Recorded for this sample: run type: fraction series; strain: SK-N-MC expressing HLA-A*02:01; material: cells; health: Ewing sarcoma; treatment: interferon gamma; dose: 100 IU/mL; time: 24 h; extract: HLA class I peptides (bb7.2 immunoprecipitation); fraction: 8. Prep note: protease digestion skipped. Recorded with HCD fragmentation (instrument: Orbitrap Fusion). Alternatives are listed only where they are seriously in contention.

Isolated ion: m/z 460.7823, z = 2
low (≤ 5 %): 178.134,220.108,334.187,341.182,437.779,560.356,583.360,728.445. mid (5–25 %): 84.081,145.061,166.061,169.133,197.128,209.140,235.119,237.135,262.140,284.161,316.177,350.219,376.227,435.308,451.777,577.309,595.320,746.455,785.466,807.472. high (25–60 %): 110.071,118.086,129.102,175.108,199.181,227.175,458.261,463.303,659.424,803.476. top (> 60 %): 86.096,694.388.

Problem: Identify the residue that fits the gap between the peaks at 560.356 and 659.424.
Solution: Spacing 99.068 -> valine (V), residue mass 99.068.

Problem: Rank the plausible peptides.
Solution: LLVHPVSGV (prob. 0.99)

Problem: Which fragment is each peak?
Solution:
mz,ion
86.096,imm. L/I
110.071,imm. H
118.086,y1
145.061,int(SG)
169.133,int(PV-CO)
175.108,y2
197.128,int(PV)
199.181,a2
209.140,int(VH-CO)
227.175,b2
235.119,int(HP)
237.135,int(VH)
262.140,y3
284.161,int(PVS)
334.187,int(VHP)
341.182,int(PVSG)
350.219,int(LVH)
435.308,a4
451.777,precursor-H2O 2+
458.261,y5
463.303,b4
560.356,b5
577.309,y6-H2O
595.320,y6
659.424,b6
694.388,y7
728.445,b7-H2O
746.455,b7
785.466,b8-H2O
803.476,b8
807.472,y8

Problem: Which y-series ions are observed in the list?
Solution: y1, y2, y3, y5, y6, y7 and y8.

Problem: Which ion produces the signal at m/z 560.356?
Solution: m/z 560.356 represents b5, namely the first 5 residues (LLVHP), charge 1+.

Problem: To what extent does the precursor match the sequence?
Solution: By calculation the m/z is 460.7818, which means an error of +1.0 ppm.